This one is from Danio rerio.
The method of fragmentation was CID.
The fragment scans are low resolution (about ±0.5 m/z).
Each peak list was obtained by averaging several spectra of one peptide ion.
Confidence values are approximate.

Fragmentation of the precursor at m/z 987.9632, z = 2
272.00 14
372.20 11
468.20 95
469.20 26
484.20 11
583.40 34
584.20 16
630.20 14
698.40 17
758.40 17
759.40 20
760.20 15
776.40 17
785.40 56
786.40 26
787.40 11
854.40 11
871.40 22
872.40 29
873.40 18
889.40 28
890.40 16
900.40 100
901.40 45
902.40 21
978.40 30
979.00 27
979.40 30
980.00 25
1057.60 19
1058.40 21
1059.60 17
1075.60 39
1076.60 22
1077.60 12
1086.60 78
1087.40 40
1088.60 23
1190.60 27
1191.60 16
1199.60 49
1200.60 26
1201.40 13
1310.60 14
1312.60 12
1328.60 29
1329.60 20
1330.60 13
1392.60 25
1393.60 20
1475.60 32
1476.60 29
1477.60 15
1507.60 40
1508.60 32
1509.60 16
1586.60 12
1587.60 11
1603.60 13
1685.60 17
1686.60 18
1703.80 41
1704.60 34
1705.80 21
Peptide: SGQVQFELWDSDDPVPR
Confidence in the match: 0.99
Runners-up: none close
Bonds covered: 11 of 16
Identified fragments:
272.00 14 y_2
372.20 11 b_4
468.20 95 y_4
469.20 26 y_4 isotope
484.20 11 n/a
583.40 34 y_5
584.20 16 n/a
630.20 14 b_6-17
698.40 17 y_6
758.40 17 b_7-18
759.40 20 b_7-17
760.20 15 n/a
776.40 17 b_7
785.40 56 y_7
786.40 26 y_7 isotope
787.40 11 n/a
854.40 11 n/a
871.40 22 b_8-18
872.40 29 b_8-17
873.40 18 b_8-17 isotope
889.40 28 b_8
890.40 16 b_8 isotope
900.40 100 y_8
901.40 45 y_8 isotope
902.40 21 n/a
978.40 30 n/a
979.00 27 n/a
979.40 30 prec-18^2
980.00 25 n/a
1057.60 19 b_9-18
1058.40 21 b_9-17
1059.60 17 b_9-17 isotope
1075.60 39 b_9
1076.60 22 b_9 isotope
1077.60 12 n/a
1086.60 78 y_9
1087.40 40 y_9 isotope
1088.60 23 n/a
1190.60 27 b_10
1191.60 16 b_10 isotope
1199.60 49 y_10
1200.60 26 y_10 isotope
1201.40 13 n/a
1310.60 14 y_11-18
1312.60 12 n/a
1328.60 29 y_11
1329.60 20 y_11 isotope
1330.60 13 n/a
1392.60 25 b_12
1393.60 20 b_12 isotope
1475.60 32 y_12
1476.60 29 y_12 isotope
1477.60 15 n/a
1507.60 40 b_13
1508.60 32 b_13 isotope
1509.60 16 n/a
1586.60 12 b_14-18 or y_13-17
1587.60 11 n/a
1603.60 13 y_13
1685.60 17 n/a
1686.60 18 n/a
1703.80 41 b_15
1704.60 34 n/a
1705.80 21 n/a